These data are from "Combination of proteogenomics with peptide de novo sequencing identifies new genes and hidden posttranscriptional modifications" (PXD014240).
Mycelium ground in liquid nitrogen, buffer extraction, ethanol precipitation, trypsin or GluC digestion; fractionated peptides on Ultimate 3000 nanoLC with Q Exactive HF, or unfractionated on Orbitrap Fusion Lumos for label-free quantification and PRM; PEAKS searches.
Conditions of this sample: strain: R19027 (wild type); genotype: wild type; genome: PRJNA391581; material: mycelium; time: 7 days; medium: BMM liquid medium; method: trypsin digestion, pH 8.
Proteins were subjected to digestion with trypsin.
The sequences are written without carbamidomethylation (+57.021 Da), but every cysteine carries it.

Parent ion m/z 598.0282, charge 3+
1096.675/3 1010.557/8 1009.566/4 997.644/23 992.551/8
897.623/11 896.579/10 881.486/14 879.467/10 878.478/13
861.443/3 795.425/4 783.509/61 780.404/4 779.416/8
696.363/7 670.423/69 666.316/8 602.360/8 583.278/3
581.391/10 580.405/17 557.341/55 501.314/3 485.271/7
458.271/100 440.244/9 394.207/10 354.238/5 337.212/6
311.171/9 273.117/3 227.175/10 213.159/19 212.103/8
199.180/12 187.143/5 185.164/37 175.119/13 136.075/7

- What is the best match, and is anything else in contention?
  {"LVSANPNVTILLVPSVR": "confident"}

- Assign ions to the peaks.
  175.119 [y1], 185.164 [a2], 199.180 [IL-CO internal], 212.103 [NP internal], 213.159 [b2], 227.175 [IL internal], 273.117 [SAN internal], 311.171 [PNV internal], 458.271 [y4], 485.271 [b5], 557.341 [y5], 670.423 [y6], 696.363 [b7], 783.509 [y7], 878.478 [b9-H2O], 997.644 [y9], 1009.566 [b10]

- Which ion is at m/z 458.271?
  m/z 458.271 is due to y4, that is, the last 4 residues (PSVR), charge 1+.

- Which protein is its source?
  DNA polymerase alpha subunit B (SMACR_03126, A0A8S8ZXY2), residues 452 to 468.

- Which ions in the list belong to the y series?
  y1, y4, y5, y6, y7 and y9.